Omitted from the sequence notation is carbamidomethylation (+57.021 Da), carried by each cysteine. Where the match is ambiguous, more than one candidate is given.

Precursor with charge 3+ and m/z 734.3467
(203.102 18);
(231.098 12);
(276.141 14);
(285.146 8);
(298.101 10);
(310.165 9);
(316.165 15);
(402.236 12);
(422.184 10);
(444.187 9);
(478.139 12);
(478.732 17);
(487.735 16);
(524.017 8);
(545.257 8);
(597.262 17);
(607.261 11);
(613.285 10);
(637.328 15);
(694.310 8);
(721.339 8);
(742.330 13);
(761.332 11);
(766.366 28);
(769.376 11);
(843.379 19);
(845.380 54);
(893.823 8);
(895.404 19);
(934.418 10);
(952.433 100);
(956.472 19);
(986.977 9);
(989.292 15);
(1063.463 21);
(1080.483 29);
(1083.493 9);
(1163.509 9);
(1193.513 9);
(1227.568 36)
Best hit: TEGSVASGATIFQGEEDVTFR (0.90)
Modifications: none; Calculated monoisotopic mass: 2200.0284 Da; From protein: Cell surface glycoprotein (csg, P0DME1); Species: Halobacterium salinarum; Neutral mass: 2200.018 Da; Order not shown by the fragments: T1-E2, G3-A6, S7-A9, T10-I11, D17-R21
Identified fragments:
mz,ion
203.102,a2
231.098,b2
310.165,y5-H2O++
545.257,b6
637.328,y5
721.339,y12++
742.330,b9-H2O
766.366,y6
843.379,b10-H2O
895.404,y7
934.418,y8-H2O
952.433,y8
956.472,b11-H2O
1063.463,y9-NH3
1080.483,y9
1227.568,y10

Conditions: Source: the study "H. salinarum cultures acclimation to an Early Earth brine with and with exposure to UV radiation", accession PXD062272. Origin (species): Halobacterium salinarum NRC-1. Experimental condition: strain: NRC-1; material: cell envelope extract; extract: cell envelope proteins, tryptic digest. Digestion enzyme: trypsin. MS/MS acquired on maXis.